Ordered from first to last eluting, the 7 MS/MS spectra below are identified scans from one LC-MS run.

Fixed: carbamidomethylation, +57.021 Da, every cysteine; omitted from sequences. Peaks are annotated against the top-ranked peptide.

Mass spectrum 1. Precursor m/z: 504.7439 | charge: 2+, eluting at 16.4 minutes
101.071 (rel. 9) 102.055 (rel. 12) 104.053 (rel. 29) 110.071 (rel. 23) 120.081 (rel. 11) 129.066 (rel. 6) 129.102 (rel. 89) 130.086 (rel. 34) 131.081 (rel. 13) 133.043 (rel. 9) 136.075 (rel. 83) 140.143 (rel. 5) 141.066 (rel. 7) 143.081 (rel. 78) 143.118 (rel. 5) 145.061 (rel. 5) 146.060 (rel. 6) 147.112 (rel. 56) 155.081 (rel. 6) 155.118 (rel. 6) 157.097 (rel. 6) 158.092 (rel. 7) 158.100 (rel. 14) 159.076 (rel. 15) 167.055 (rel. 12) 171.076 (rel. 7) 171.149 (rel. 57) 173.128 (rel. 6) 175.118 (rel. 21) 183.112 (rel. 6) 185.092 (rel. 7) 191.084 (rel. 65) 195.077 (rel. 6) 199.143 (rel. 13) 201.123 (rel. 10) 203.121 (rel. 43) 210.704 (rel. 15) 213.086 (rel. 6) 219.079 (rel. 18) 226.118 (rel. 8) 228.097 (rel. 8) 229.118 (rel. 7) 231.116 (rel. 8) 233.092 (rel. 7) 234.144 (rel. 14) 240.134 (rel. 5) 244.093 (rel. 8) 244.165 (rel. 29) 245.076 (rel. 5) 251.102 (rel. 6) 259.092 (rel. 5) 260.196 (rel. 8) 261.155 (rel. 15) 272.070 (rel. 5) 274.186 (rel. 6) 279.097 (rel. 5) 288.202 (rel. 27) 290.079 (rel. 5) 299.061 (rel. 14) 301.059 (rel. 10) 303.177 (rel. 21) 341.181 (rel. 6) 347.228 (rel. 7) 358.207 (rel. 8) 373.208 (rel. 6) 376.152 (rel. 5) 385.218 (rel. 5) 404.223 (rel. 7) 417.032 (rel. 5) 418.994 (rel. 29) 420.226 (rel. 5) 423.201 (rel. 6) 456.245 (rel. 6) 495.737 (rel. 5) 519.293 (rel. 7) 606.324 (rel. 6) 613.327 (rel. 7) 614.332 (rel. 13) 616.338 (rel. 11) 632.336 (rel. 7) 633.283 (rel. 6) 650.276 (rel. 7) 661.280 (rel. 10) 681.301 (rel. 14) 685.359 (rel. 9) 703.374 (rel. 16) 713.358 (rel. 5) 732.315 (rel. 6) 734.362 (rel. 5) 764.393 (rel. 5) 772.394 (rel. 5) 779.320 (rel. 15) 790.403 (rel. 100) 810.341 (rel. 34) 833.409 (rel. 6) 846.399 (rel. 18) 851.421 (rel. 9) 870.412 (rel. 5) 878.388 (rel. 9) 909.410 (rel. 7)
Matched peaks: y1-H2O (129.102); Imm-Y (136.075); a2 (171.149); y1 (147.112); y6 (810.341); y1-NH3 (130.086); y2 (244.165); y5 (681.301); b2 (199.143); Imm-E (102.055); Imm-C(cam) (133.043); y3 (358.207); y7 (909.410); y3-NH3 (341.181); precursor-H2O²⁺ (495.737)
ID: VVECYNPK
ID confidence: 0.99
PTMs: only the fixed ones
Monoisotopic mass: 1007.4746 Da

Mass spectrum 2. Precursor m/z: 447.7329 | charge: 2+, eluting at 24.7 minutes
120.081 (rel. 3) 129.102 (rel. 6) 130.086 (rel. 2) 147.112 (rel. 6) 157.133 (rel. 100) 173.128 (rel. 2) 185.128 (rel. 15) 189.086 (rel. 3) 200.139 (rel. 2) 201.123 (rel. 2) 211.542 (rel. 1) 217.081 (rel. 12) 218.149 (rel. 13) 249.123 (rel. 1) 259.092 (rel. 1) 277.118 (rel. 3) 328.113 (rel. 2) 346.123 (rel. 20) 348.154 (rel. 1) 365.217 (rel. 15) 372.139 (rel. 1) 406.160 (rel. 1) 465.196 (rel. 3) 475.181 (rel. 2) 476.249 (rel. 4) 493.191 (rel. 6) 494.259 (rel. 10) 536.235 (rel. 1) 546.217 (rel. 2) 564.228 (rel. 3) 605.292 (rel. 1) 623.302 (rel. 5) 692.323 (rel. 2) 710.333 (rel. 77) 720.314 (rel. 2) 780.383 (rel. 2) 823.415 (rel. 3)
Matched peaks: a2 (157.133); y6 (710.333); int(SEE) (346.123); b2 (185.128); y3 (365.217); y2 (218.149); int(SE) (217.081); y4 (494.259); y1-H2O (129.102); int(SEEF) (493.191); y1 (147.112); y5 (623.302); y4-H2O (476.249); int(SE-CO) (189.086); y7 (823.415); Imm-F (120.081); int(EF) (277.118); y1-NH3 (130.086); y2-H2O (200.139); y6-H2O (692.323); int(SEE-H2O) (328.113); y2-NH3 (201.123); int(EFA) (348.154); int(EF-CO) (249.123); y5-H2O (605.292); int(EEF) (406.160); int(EE) (259.092)
ID: AISEEFAK
ID confidence: 0.99
PTMs: none
Monoisotopic mass: 893.4494 Da

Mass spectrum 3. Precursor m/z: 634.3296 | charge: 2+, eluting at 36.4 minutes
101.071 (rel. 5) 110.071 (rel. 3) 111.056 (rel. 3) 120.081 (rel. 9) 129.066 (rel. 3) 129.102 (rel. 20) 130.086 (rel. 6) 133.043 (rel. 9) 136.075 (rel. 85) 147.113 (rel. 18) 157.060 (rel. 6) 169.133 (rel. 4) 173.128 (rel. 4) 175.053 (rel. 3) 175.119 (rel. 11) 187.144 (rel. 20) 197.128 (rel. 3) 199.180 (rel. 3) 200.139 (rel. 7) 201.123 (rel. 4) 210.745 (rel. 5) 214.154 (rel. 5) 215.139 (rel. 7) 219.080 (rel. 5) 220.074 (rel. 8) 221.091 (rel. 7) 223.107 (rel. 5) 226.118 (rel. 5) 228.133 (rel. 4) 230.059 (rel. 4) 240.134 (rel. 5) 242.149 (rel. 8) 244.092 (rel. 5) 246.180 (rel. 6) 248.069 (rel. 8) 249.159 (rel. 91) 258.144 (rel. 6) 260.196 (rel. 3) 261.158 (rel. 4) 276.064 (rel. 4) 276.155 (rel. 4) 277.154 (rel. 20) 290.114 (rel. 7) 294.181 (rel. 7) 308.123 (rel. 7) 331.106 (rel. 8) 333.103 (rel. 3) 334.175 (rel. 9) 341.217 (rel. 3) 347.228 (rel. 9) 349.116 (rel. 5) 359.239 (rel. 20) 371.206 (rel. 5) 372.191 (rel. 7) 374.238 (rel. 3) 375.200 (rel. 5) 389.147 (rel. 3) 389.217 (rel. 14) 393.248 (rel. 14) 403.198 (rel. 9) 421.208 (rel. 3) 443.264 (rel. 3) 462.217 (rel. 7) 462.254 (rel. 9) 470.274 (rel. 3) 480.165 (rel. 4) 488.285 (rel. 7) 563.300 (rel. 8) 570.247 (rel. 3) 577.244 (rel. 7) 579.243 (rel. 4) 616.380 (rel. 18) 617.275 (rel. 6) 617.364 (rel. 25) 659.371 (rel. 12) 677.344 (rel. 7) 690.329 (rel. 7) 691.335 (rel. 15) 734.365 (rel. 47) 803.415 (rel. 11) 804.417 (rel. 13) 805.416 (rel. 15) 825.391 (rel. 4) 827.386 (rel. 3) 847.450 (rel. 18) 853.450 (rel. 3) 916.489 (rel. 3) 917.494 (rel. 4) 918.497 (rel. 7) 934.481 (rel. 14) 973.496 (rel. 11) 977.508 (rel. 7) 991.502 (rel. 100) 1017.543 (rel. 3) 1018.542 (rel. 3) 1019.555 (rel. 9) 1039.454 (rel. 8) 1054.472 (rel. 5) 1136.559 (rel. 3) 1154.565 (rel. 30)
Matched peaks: y10 (991.502); a2 (249.159); Imm-Y (136.075); y7 (734.365); y11 (1154.565); b2 (277.154); y1-H2O (129.102); y8 (847.450); y1 (147.113); y9 (934.481); y10-H2O (973.496); y4 (462.254); b3 (334.175); y3 (347.228); b4-H2O (403.198); y5 (563.300); int(YGS-H2O) (290.114); int(YGS) (308.123); y6 (677.344); int(YG) (221.091); y1-NH3 (130.086); int(GSL) (258.144); int(GSL-H2O) (240.134); int(SL) (201.123); int(SL-CO) (173.128); y2 (260.196); b4 (421.208); y11-H2O (1136.559)
ID: IYGSLGNTDSIK
ID confidence: 0.99
PTMs: none
Monoisotopic mass: 1266.6456 Da
Probably co-isolated: CSTILLDGEEK/2 at m/z 632.81, with b2 (248.069); y2 (276.155); b3 (349.116); y4 (462.217); y5 (577.244); y6 (690.329); y7 (803.415); y9 (1017.543)

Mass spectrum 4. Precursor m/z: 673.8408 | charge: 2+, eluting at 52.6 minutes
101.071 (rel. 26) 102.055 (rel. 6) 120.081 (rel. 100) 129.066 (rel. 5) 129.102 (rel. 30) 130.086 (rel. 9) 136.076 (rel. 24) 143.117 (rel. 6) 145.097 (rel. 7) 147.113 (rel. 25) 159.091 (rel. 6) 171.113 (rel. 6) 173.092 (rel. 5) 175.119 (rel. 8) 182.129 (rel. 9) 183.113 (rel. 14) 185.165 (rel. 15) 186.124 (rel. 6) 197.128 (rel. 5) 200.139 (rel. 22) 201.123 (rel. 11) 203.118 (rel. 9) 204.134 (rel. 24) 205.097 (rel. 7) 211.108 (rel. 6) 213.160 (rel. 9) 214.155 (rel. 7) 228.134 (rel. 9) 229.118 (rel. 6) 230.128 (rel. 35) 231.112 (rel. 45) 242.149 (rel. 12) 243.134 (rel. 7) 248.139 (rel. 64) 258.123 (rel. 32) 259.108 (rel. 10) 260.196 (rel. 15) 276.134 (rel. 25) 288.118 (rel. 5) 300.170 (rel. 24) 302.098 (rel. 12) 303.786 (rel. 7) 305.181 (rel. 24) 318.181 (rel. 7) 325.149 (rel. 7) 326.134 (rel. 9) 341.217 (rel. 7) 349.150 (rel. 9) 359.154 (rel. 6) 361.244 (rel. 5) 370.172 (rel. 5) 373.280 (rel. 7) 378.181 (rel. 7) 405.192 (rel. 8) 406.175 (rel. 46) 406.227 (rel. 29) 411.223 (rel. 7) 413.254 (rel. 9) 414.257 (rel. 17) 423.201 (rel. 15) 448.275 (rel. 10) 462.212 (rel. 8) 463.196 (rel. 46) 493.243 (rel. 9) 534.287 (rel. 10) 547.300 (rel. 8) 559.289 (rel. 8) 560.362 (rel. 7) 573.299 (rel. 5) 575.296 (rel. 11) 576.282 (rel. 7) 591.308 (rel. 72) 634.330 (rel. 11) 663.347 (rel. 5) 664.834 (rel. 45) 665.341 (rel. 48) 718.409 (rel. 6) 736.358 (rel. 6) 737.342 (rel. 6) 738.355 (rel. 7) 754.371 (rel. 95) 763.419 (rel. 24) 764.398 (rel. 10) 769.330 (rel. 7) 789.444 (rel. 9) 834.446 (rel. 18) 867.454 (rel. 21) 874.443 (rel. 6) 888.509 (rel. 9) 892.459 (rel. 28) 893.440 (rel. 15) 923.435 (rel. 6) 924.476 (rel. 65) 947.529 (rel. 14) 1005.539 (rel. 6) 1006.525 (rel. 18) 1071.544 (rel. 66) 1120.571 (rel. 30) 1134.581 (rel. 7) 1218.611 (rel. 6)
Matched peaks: Imm-F (120.081); y7 (754.371); y6 (591.308); y10 (1071.544); y9 (924.476); a2 (248.139); precursor-H2O²⁺ iso1 (665.341); b4-NH3 (463.196); b3-NH3 (406.175); precursor-H2O²⁺ (664.834); b2-H2O (258.123); y1-H2O (129.102); y4 (406.227); a1 (101.071); y1 (147.113); b2 (276.134); y3 (305.181); Imm-Y (136.076); y2 (204.134); y8 (867.454); b3 (423.201); b5-H2O (575.296); y5 (534.287); b2-NH3 (259.108); y1-NH3 (130.086); int(YGQ) (349.150); b3-H2O (405.192); b4-H2O (462.212); b5-NH3 (576.282); b6-H2O (738.355); int(FGL) (318.181); int(FG) (205.097); y2-H2O (186.124); y7-NH3 (737.342); b8-H2O (923.435); y7-H2O (736.358); int(GL) (171.113); int(GL-CO) (143.117); y11 (1218.611); y6-H2O (573.299)
ID: QFFGLYGQTTGK
ID confidence: 0.99
PTMs: none
Monoisotopic mass: 1345.6667 Da
Probably co-isolated: VIQLETAVGSAMK/2 at m/z 673.87, with b2 (213.160); b3 (341.217); y5 (493.243); y7 (663.347); y8 (764.398); y9 (893.440); y10 (1006.525); y11 (1134.581)

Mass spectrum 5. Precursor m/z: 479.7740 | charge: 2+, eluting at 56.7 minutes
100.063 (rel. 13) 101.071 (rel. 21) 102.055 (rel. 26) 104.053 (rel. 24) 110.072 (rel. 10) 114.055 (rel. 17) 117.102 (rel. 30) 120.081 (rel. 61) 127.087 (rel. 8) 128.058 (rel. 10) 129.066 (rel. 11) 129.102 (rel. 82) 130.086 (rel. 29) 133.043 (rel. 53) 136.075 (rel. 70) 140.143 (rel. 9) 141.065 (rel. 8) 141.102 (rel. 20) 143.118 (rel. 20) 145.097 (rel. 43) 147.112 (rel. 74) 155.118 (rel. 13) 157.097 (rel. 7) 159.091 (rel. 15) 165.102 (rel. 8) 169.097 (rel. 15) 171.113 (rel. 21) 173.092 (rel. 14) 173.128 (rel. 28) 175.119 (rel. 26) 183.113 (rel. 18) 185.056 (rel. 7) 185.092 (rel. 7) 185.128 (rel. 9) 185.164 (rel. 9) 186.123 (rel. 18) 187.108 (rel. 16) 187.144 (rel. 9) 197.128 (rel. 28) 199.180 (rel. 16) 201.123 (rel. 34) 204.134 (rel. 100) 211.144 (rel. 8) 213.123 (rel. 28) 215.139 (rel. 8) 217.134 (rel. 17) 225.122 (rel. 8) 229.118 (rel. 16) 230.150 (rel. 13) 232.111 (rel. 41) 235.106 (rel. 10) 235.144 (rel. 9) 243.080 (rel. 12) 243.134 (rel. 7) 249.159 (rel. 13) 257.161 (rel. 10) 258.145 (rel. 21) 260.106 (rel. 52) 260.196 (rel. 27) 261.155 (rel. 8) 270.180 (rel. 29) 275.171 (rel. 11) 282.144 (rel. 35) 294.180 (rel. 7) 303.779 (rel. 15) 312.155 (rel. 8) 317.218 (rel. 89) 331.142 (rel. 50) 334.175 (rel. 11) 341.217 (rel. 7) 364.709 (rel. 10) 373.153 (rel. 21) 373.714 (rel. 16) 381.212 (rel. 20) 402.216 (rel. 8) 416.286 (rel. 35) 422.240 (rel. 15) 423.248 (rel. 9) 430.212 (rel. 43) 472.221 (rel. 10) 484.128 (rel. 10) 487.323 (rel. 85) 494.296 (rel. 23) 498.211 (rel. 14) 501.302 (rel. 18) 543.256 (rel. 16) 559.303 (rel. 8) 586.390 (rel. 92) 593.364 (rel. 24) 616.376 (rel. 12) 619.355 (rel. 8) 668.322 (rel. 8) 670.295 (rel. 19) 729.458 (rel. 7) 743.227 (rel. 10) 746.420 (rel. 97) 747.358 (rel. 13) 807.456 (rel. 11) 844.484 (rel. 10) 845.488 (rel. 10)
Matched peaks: y2 (204.134); y7 (746.420); y6 (586.390); y3 (317.218); y5 (487.323); y1-H2O (129.102); y1 (147.112); Imm-C(cam) (133.043); int(CVA) (331.142); int(VCVA) (430.212); y4 (416.286); y1-NH3 (130.086); int(VAV) (270.180); b2 (213.123); b3 (373.153); y2-H2O (186.123); b1 (114.055); b5 (543.256); y2-NH3 (187.108); y7²⁺ (373.714); y8 (845.488); b4 (472.221); a2 (185.128); y8²⁺ (423.248); int(AVIG) (341.217)
ID: (ac)-AVCVAVIGK
ID confidence: 0.99
PTMs: acetylation on the N-terminus
Monoisotopic mass: 957.5317 Da
Probably co-isolated: KTVTAMDVVYALK/3 at m/z 480.27, with b2 (230.150); y2 (260.196); y4 (494.296); b5 (501.302); y5 (593.364); y7 (807.456)

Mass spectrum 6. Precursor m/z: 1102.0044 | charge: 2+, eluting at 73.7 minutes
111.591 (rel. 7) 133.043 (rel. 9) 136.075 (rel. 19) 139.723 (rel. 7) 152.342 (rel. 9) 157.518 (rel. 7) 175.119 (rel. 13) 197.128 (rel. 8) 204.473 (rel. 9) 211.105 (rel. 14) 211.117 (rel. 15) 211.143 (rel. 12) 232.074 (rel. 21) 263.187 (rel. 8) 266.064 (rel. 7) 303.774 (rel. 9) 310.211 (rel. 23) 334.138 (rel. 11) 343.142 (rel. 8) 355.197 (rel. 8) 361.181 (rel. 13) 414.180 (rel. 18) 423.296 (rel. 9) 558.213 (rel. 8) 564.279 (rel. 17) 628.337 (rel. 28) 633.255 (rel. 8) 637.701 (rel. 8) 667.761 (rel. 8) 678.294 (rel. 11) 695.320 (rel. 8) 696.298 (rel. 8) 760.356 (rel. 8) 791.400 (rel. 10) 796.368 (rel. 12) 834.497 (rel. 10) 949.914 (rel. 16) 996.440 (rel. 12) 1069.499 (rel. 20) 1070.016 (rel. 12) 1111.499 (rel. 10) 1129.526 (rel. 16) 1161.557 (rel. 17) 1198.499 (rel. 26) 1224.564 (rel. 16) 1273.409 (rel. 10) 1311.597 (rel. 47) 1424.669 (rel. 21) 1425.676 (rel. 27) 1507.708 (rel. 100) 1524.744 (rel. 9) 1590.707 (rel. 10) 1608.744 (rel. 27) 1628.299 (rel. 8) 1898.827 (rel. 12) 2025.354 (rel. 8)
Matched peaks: y15 (1507.708); y13 (1311.597); y16 (1608.744); y12 (1198.499); int(PVI) (310.211); b2 (232.074); Imm-Y (136.075); b4-H2O (414.180); y6 (564.279); y10 (996.440); y8 (796.368); b6-H2O (678.294); Imm-C(cam) (133.043); y7 (695.320); b6 (696.298)
ID: ACLSYTPVISDAETMGTAGMK
ID confidence: 0.90
PTMs: only the fixed ones
Monoisotopic mass: 2202.0007 Da
Probably co-isolated: DLYANTVLSGGSTMYPGIADR/2 at m/z 1101.03, with y1 (175.119); y3 (361.181); y6 (628.337); y7 (791.400); y12 (1224.564)

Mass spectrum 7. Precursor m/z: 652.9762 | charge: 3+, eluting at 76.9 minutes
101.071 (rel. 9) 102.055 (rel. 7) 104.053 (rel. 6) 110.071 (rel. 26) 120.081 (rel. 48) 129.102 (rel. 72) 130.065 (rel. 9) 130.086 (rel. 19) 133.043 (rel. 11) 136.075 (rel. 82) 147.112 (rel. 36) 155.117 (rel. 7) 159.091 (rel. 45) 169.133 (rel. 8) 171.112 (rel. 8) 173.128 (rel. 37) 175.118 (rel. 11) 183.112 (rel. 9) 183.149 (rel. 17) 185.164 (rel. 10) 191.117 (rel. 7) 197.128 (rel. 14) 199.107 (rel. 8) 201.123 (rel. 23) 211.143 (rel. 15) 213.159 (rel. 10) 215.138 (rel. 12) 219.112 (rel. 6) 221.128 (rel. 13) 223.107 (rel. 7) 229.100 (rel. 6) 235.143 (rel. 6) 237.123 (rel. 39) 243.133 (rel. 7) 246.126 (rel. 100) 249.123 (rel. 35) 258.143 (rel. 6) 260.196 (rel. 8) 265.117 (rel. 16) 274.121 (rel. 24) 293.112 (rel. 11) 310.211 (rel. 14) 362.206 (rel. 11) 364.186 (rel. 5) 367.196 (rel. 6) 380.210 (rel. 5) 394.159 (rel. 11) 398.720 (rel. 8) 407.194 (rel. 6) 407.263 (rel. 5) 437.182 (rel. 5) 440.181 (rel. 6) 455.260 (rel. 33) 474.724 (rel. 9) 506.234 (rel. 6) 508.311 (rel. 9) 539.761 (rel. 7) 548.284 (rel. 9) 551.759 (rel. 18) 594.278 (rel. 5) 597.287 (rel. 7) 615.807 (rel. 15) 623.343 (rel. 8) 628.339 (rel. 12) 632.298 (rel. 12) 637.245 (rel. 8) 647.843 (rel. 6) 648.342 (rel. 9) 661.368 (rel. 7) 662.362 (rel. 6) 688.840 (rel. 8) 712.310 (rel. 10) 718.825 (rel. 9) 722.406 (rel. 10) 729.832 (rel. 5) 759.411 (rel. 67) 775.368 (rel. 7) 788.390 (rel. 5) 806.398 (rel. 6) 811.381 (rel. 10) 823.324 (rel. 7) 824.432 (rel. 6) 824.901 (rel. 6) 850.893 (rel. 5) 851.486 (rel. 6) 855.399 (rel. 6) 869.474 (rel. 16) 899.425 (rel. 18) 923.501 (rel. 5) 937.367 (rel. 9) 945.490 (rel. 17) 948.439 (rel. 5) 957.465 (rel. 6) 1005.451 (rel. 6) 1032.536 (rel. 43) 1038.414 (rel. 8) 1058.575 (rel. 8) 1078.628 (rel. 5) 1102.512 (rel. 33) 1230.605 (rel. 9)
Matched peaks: Imm-Y (136.075); y1-H2O (129.102); Imm-F (120.081); Imm-W (159.091); y1 (147.112); y10 (1102.512); Imm-H (110.071); y1-NH3 (130.086); y10²⁺ (551.759); int(TYE) (394.159); y7 (811.381); y6 (712.310); y8²⁺ (474.724); y5 (597.287); Imm-E (102.055); int(YEF) (440.181); y3 (367.196); int(PGHVD) (506.234); b6 (855.399); y9 (1005.451); y8 (948.439)
ID: KTYEFWPGHVDTEGYK
ID confidence: 0.99
PTMs: none
Monoisotopic mass: 1955.9054 Da

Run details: Sampled organism(s): Actinia fragacea. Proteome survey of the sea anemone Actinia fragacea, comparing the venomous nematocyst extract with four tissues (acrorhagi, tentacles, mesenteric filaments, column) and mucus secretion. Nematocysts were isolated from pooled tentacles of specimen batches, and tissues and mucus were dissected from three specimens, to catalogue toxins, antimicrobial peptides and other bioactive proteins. Sample details: material: nematocysts; extract: SDT buffer protein extract, trypsin digest. Cleavage enzyme: trypsin. Measurements were performed with Q Exactive HF as the instrument.